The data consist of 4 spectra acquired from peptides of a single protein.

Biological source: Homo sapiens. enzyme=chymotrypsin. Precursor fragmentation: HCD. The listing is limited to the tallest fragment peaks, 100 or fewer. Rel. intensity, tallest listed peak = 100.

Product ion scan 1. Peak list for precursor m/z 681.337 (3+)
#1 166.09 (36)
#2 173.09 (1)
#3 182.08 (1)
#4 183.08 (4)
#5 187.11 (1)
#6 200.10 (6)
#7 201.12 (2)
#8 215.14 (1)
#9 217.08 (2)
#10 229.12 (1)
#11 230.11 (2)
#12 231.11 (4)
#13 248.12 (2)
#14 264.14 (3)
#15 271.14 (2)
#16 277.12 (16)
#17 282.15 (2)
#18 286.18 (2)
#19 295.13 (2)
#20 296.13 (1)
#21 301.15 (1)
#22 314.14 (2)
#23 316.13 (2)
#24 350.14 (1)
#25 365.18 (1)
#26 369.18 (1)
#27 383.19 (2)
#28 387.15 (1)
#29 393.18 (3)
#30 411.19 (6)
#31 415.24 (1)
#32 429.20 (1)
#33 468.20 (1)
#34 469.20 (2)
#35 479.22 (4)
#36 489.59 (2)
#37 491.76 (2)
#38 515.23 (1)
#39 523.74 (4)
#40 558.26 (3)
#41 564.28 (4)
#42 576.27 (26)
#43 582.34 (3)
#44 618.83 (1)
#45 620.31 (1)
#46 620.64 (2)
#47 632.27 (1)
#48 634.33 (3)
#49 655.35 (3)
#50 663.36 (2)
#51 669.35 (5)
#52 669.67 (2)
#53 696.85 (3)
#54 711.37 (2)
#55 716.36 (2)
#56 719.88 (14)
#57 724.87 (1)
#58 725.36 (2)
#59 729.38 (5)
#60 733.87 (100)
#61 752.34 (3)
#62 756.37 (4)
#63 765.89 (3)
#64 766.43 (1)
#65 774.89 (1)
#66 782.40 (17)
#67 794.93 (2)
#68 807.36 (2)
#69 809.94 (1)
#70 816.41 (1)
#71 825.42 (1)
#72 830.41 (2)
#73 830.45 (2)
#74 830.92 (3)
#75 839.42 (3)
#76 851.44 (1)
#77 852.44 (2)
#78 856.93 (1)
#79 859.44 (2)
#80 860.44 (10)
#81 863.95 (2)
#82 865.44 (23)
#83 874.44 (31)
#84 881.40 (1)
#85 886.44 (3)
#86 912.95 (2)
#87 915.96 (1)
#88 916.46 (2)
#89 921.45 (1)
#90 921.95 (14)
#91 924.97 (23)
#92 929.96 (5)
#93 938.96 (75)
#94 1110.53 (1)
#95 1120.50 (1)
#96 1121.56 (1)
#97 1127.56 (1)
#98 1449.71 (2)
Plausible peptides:
#1 AQAVDRDTNRPLEPPSEF, probability 99%
Ion assignments: 166.09 [y1], 183.08 [b2-NH3], 200.10 [b2], 217.08 [int. DT], 264.14 [int. PPS-H2O], 271.14 [b3], 277.12 [y2-H2O], 282.15 [int. PPS], 295.13 [y2], 296.13 [int. PSE-H2O], 314.14 [int. PSE], 411.19 [int. EPPS], 479.22 [y4], 558.26 [y5-H2O], 564.28 [b10 2+], 576.27 [y5], 669.35 [b12 2+], 724.87 [b13-H2O 2+], 725.36 [b13-NH3 2+], 733.87 [b13 2+], 756.37 [b7], 782.40 [b14 2+], 865.44 [b16-H2O 2+], 874.44 [b16 2+], 886.44 [y15 2+], 912.95 [y16-H2O 2+], 921.95 [y16 2+], 929.96 [b17-H2O 2+], 938.96 [b17 2+], 1110.53 [b10-NH3], 1127.56 [b10], 1449.71 [b13-NH3]

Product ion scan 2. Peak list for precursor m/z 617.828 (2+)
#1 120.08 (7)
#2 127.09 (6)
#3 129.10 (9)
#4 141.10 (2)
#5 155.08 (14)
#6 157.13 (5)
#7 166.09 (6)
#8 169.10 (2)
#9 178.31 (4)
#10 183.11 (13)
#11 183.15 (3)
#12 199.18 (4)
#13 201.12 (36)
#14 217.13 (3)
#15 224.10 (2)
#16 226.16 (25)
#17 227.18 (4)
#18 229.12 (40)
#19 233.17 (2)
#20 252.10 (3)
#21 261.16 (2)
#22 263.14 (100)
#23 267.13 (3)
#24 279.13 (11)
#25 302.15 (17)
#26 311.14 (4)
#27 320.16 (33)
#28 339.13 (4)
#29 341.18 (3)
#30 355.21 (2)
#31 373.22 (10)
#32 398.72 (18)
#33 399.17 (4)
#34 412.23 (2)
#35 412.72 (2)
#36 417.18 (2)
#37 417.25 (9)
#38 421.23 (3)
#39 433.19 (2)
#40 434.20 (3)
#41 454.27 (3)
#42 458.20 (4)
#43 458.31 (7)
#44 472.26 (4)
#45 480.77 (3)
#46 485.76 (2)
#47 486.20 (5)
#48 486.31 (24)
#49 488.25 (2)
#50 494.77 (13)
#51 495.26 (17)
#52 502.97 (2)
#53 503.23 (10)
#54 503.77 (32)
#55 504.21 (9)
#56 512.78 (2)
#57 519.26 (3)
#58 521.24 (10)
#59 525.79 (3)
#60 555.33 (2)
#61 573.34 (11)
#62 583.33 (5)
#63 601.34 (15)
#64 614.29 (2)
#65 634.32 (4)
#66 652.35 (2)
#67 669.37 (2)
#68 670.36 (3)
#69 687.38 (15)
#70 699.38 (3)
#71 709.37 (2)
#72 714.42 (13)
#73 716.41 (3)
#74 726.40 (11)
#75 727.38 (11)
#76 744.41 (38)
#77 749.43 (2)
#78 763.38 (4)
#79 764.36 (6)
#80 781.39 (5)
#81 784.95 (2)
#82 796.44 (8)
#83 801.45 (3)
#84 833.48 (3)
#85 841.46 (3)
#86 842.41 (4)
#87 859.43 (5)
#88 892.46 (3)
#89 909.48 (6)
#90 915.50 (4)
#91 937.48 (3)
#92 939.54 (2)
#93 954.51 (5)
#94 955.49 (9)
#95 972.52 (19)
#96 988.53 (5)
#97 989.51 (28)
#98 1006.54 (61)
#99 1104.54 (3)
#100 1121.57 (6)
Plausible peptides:
#1 IDPKFISNGPF, probability 99%
Ion assignments: 120.08 [imm(F)], 127.09 [int. GP-CO], 155.08 [int. GP], 166.09 [y1], 201.12 [a2], 226.16 [int. PK], 229.12 [b2], 233.17 [int. FI-CO], 261.16 [int. FI], 263.14 [y2], 302.15 [y3-H2O], 320.16 [y3], 341.18 [int. DPK], 373.22 [int. PKF], 417.18 [y4-NH3], 434.20 [y4], 454.27 [b4], 486.31 [int. PKFI], 488.25 [int. DPKF], 494.77 [y9-H2O 2+], 495.26 [y9-NH3 2+], 503.23 [y5-H2O], 503.77 [y9 2+], 504.21 [y5-NH3], 521.24 [y5], 573.34 [a5], 583.33 [b5-H2O], 601.34 [b5], 634.32 [y6], 687.38 [int. PKFISN], 714.42 [b6], 763.38 [y7-H2O], 764.36 [y7-NH3], 781.39 [y7], 801.45 [b7], 892.46 [y8-NH3], 909.48 [y8], 915.50 [b8], 954.51 [b9-H2O], 955.49 [b9-NH3], 972.52 [b9], 988.53 [y9-H2O], 989.51 [y9-NH3], 1006.54 [y9], 1104.54 [y10-NH3], 1121.57 [y10]

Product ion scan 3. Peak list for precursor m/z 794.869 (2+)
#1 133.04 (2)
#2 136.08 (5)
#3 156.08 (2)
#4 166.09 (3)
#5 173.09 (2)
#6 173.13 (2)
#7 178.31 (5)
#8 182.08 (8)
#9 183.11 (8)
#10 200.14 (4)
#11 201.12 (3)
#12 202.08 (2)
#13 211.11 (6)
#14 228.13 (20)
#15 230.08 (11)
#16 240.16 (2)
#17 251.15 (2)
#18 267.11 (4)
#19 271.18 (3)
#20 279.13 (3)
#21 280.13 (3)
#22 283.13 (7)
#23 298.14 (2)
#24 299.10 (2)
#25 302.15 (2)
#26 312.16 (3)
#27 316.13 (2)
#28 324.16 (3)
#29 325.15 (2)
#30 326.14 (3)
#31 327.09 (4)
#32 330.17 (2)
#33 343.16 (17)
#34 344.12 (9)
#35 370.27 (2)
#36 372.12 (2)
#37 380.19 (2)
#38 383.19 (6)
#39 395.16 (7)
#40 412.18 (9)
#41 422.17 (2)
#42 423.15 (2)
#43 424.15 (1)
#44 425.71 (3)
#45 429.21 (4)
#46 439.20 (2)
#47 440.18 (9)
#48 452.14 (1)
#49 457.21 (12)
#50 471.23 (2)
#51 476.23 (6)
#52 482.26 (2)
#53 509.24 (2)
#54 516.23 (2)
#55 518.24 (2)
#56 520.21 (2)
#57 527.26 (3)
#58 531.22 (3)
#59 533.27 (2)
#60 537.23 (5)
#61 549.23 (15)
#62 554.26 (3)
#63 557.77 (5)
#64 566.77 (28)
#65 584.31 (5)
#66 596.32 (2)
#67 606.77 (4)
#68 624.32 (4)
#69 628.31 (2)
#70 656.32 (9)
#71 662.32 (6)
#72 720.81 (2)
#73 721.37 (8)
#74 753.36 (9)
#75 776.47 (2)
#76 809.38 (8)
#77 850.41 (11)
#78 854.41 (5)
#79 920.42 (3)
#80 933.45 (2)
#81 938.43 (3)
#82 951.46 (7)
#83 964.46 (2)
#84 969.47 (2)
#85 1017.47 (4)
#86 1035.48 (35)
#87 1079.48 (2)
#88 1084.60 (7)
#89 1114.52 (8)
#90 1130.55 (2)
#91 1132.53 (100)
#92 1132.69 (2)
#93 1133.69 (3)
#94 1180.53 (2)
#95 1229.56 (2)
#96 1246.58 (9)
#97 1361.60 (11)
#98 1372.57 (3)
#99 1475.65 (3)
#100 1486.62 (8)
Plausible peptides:
#1 INDNPPEFLHETY, probability 99%
Ion assignments: 136.08 [imm(Y)], 182.08 [y1], 200.14 [a2], 202.08 [int. ND-CO], 211.11 [b2-NH3], 228.13 [b2], 230.08 [int. ND], 251.15 [int. LH], 267.11 [int. HE], 283.13 [y2], 324.16 [int. PPE], 325.15 [b3-H2O], 326.14 [b3-NH3], 343.16 [b3], 344.12 [int. NDN], 380.19 [int. LHE], 429.21 [a4], 439.20 [b4-H2O], 440.18 [b4-NH3], 457.21 [b4], 471.23 [int. PPEF], 509.24 [y8-H2O 2+], 518.24 [y8 2+], 527.26 [int. EFLH], 531.22 [y4-H2O], 537.23 [b5-NH3], 549.23 [y4], 554.26 [b5], 557.77 [y9-H2O 2+], 566.77 [y9 2+], 584.31 [int. PPEFL], 624.32 [int. PEFLH], 662.32 [y5], 721.37 [int. PPEFLH], 753.36 [int. PEFLHE], 809.38 [y6], 920.42 [y7-H2O], 938.43 [y7], 1017.47 [y8-H2O], 1035.48 [y8], 1114.52 [y9-H2O], 1132.53 [y9], 1229.56 [y10-NH3], 1246.58 [y10], 1361.60 [y11], 1475.65 [y12]

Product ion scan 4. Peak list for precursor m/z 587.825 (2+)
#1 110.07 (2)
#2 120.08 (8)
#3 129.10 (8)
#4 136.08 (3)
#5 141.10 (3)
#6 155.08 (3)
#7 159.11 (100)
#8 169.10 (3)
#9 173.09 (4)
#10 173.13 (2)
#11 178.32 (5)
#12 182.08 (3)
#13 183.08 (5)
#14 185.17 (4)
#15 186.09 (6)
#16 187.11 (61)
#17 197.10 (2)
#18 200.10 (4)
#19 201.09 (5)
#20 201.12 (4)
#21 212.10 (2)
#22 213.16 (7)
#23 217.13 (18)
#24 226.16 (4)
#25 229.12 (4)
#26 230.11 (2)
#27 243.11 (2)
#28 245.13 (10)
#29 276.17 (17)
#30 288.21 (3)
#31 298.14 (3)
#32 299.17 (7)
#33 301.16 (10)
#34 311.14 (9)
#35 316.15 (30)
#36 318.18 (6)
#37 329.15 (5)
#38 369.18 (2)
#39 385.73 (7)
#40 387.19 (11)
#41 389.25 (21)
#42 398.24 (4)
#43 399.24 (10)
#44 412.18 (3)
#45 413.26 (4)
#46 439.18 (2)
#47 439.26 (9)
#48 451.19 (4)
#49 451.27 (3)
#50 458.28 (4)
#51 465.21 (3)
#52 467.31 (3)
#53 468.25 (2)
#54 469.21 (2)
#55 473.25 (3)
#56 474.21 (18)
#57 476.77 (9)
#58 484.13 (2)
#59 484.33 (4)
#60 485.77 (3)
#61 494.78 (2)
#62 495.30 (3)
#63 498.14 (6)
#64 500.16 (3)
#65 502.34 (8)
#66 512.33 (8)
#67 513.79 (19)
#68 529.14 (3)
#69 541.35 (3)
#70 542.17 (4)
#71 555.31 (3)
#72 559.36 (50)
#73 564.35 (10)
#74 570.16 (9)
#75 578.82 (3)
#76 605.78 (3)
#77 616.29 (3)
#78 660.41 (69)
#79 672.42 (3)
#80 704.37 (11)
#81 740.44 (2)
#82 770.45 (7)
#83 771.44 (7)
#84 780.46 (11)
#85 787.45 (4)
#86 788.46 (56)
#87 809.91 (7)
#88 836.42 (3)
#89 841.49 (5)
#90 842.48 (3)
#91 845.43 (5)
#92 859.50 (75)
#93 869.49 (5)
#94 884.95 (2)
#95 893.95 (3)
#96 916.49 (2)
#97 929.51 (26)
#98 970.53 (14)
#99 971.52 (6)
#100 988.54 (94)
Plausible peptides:
#1 SVEAQTGIIRT, probability 99%
Ion assignments: 159.11 [a2], 169.10 [b2-H2O], 173.09 [int. EA-CO], 183.08 [int. EA-H2O], 187.11 [b2], 200.10 [int. AQ], 201.09 [int. EA], 201.12 [int. VE-CO], 212.10 [int. QT-H2O], 229.12 [int. VE], 230.11 [int. QT], 276.17 [y2], 298.14 [b3-H2O], 311.14 [int. EAQ-H2O], 316.15 [b3], 329.15 [int. EAQ], 369.18 [b4-H2O], 385.73 [y7-H2O 2+], 387.19 [b4], 389.25 [y3], 485.77 [y9-H2O 2+], 494.78 [y9 2+], 502.34 [y4], 541.35 [y5-H2O], 559.36 [y5], 578.82 [parent-H2O 2+], 616.29 [b6], 660.41 [y6], 770.45 [y7-H2O], 771.44 [y7-NH3], 788.46 [y7], 841.49 [y8-H2O], 842.48 [y8-NH3], 859.50 [y8], 970.53 [y9-H2O], 971.52 [y9-NH3], 988.54 [y9]

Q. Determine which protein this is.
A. Cadherin-11 (CDH11, P55287).

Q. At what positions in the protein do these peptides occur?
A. AQAVDRDTNRPLEPPSEF (128-145), INDNPPEFLHETY (152-164), SVEAQTGIIRT (209-219), IDPKFISNGPF (354-364).

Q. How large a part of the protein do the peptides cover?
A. covered=53; length=796 residues; coverage=7%